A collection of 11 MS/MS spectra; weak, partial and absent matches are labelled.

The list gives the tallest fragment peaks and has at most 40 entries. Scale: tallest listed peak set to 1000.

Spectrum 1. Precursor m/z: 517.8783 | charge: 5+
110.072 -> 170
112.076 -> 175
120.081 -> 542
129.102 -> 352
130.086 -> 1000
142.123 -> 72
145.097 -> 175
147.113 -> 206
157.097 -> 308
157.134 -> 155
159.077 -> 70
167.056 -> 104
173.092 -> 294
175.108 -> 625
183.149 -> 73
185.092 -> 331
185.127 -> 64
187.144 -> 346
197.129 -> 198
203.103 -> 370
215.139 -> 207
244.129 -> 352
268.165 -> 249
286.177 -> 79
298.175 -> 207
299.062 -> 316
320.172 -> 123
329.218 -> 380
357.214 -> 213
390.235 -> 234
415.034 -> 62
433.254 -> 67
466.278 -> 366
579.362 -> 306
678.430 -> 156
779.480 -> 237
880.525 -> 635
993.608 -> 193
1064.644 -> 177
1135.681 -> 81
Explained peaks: 147.113 y1; 390.235 y4; 157.097 b3++; 129.102 y1-H2O; 130.086 y1-NH3; 466.278 y9-H2O++; 244.129 internal GSV; 298.175 internal SPI; 357.214 internal LGSV; 110.072 imm H; 120.081 imm F
Best hit: KSPILVYGHMEPHM[+15.9949]IVSFLGSVK (very low) or KSPILVYGHM[+15.9949]EPHMIVSFLGSVK (very low)

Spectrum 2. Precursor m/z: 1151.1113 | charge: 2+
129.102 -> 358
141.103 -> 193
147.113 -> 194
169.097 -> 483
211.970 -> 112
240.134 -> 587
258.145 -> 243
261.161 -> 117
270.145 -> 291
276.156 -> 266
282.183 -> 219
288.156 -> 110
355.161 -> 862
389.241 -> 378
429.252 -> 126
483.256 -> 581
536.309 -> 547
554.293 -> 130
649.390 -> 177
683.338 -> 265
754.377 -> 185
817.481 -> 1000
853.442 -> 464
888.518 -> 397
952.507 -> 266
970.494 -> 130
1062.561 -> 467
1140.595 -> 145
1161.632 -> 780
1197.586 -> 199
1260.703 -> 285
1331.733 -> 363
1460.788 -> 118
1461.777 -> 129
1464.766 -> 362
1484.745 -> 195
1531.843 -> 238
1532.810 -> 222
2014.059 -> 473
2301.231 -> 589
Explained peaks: 147.113 y1; 276.156 y2; 389.241 y3; 536.309 y4; 649.390 y5; 817.481 y7; 888.518 y8; 1062.561 y9; 1161.632 y10; 1260.703 y11; 1331.733 y12; 1460.788 y13; 1531.843 y14; 2014.059 y19; 288.156 b3; 970.494 b10; 1140.595 b12; 1484.745 b15; 129.102 y1-H2O; 258.145 y2-H2O; 270.145 b3-H2O; 2301.231 precursor; 141.103 internal PA-CO; 169.097 internal PA; 240.134 internal PAA; 261.161 internal LF; 282.183 internal IPA; 355.161 internal PAAD; 429.252 internal PALF; 483.256 internal PAADK; 554.293 internal PAADKA
Best hit: SSIPAADKAEAVVC[+71.0371]APALFLEK (high)
Taxon: Bacillus subtilis

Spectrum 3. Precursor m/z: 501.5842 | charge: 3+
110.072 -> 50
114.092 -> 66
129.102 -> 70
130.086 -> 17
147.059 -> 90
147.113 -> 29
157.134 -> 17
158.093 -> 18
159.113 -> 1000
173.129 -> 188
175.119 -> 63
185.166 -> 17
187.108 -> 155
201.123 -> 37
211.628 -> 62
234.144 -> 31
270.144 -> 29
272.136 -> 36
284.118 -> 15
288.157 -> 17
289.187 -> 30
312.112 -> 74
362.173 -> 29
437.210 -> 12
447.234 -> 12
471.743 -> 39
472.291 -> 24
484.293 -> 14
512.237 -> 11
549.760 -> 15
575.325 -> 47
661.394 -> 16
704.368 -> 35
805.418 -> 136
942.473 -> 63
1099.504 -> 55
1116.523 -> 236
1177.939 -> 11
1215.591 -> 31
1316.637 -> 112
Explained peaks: 147.113 y1; 575.325 y5; 704.368 y6; 805.418 y7; 942.473 y8; 471.743 y8++; 1116.523 y9; 1215.591 y10; 1316.637 y11; 187.108 b2; 288.157 b3; 129.102 y1-H2O; 130.086 y1-NH3; 1099.504 y9-NH3; 549.760 y9-H2O++; 270.144 b3-H2O; 159.113 a2; 173.129 internal VT-CO; 201.123 internal VT; 284.118 internal C[+71.0371]H-CO; 312.112 internal C[+71.0371]H; 110.072 imm H
Best hit: SVTVC[+71.0371]HTESGQRK (high)
Taxon: Bacillus subtilis

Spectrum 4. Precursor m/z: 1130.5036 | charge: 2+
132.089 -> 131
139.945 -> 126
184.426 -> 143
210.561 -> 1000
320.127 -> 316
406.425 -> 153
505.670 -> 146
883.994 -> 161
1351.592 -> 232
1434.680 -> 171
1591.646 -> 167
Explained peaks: 1351.592 y11; 320.127 b3
Best hit: FGDYQAQVEEMLC[+71.0371]NEGISR (low)

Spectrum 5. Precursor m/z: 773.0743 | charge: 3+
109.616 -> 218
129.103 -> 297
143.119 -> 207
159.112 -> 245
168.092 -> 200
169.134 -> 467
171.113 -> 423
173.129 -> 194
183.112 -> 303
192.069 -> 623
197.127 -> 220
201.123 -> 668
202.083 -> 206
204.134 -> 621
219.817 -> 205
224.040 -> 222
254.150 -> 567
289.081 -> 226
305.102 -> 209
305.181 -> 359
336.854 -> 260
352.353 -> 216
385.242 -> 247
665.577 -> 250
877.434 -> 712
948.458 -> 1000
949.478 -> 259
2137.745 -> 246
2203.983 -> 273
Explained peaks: 204.134 y2; 305.181 y3; 877.434 y10; 201.123 b2; 385.242 b4; 129.103 y1-H2O; 183.112 b2-H2O; 254.150 b3-H2O; 173.129 a2; 143.119 internal VA-CO; 169.134 internal PV-CO; 171.113 internal VA; 197.127 internal PV; 202.083 internal NS
Best hit: VTALSVGMDPVLSVAANSSGGVTGK (high)
PTMs: none
Precursor mass error: +0.7 ppm
Matched intensity: 54%
Cleavages seen: 5 of 24
Taxon: Bacillus subtilis

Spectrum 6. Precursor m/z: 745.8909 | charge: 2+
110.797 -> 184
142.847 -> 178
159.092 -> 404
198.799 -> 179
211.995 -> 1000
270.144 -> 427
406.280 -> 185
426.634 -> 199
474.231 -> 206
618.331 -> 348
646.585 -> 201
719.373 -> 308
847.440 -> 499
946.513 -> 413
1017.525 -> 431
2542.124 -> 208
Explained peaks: 618.331 y5; 719.373 y6; 847.440 y7; 946.513 y8; 1017.525 y9; 474.231 b4; 270.144 b3-H2O; 159.092 imm W
Best hit: SSLWAVQTPQAFR (high)
PTMs: none
Precursor mass error: -0.3 ppm
Matched intensity: 57%
Cleavages seen: 5 of 12
Taxon: Bacillus subtilis

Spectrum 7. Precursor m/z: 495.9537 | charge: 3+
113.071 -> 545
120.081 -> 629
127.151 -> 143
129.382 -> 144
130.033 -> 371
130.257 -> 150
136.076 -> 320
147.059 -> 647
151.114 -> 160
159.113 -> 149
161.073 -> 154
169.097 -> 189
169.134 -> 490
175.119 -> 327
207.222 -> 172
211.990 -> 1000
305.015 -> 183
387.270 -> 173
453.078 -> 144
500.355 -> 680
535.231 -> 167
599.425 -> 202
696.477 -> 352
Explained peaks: 175.119 y1; 387.270 y3; 500.355 y4; 599.425 y5; 696.477 y6; 169.097 b2-H2O; 159.113 a2
Best hit: VSQLSTC[+71.0371]PVLIVR (high)
Taxon: Bacillus subtilis

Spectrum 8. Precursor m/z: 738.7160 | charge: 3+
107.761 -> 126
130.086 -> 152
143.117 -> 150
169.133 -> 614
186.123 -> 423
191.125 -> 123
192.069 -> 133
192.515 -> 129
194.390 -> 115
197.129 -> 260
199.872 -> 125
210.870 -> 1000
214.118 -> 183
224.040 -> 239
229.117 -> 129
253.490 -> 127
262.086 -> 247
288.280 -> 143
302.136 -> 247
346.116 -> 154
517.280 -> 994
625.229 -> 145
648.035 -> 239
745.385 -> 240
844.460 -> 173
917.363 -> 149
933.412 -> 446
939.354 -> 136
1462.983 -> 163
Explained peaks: 517.280 y4; 745.385 y6; 844.460 y7; 262.086 b2; 933.412 b8; 130.086 y1-NH3
Best hit: NM[+15.9949]LGLVC[+71.0371]DPVAGLVEVPC[+71.0371]VK (high)
Taxon: Bacillus subtilis

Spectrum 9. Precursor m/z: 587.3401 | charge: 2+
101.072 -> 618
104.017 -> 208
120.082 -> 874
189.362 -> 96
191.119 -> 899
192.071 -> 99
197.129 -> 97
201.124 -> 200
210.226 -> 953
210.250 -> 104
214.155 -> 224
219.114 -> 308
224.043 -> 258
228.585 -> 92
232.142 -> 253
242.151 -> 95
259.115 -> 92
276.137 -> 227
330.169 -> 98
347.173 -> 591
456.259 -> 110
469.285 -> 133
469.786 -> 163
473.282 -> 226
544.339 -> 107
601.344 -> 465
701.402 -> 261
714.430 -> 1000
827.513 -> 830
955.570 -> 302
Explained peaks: 232.142 y2; 473.282 y4; 601.344 y5; 714.430 y6; 827.513 y7; 955.570 y8; 219.114 b2; 347.173 b3; 701.402 b6; 456.259 y4-NH3; 191.119 a2; 214.155 internal QI-CO; 242.151 internal QI; 276.137 internal FQ; 101.072 imm Q; 120.082 imm F
Best hit: AFQILQQLGR (very high)
PTMs: none
Precursor mass error: -0.8 ppm
Matched intensity: 73%
Cleavages seen: 6 of 9
Taxon: Bacillus subtilis

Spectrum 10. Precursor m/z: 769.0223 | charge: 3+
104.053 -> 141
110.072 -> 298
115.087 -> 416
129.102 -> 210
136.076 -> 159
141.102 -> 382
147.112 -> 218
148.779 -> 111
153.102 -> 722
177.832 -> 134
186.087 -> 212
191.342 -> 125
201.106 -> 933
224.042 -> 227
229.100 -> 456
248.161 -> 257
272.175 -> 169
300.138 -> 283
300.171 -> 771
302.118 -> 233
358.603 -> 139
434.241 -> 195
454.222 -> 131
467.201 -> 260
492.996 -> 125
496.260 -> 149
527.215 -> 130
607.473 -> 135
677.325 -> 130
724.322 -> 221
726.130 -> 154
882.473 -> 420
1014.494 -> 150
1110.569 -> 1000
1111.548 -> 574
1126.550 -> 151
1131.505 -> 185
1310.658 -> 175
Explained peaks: 147.112 y1; 248.161 y2; 434.241 y3; 882.473 y7; 1110.569 y9; 186.087 b2; 467.201 b5; 527.215 b11++; 129.102 y1-H2O; 1131.505 b13-CH4SO; 300.138 internal APM; 302.118 internal PM[+15.9949]G; 104.053 imm M; 110.072 imm H; 136.076 imm Y
Best hit: ANSGHPGMPM[+15.9949]GAAPMAYTLWTK (low) or ANSGHPGM[+15.9949]PMGAAPMAYTLWTK (low)
Taxon: Bacillus subtilis

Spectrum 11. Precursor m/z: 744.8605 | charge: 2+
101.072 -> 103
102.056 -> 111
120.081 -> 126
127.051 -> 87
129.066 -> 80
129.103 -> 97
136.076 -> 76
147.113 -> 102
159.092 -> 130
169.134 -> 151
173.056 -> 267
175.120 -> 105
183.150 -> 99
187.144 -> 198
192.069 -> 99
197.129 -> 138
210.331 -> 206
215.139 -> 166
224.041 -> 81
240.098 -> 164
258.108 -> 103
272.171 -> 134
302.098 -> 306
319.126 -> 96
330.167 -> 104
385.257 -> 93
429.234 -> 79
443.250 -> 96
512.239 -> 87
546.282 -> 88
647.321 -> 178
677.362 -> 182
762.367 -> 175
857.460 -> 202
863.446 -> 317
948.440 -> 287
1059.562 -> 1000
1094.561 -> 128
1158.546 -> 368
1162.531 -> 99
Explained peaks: 175.120 y1; 272.171 y2; 385.257 y3; 677.362 y5; 863.446 y6; 1059.562 y8; 173.056 b2; 302.098 b3; 101.072 imm Q; 102.056 imm E; 136.076 imm Y; 159.092 imm W
Best hit: GDEQPVWYELPR (very high)
PTMs: none
Precursor mass error: +1.3 ppm
Matched intensity: 42%
Cleavages seen: 8 of 11
Taxon: Bacillus subtilis

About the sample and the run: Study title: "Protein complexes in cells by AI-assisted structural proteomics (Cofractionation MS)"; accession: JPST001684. The sample was prepared from Bacillus subtilis subsp. subtilis str. 168. Digestion enzyme: trypsin. Data acquired on Q Exactive.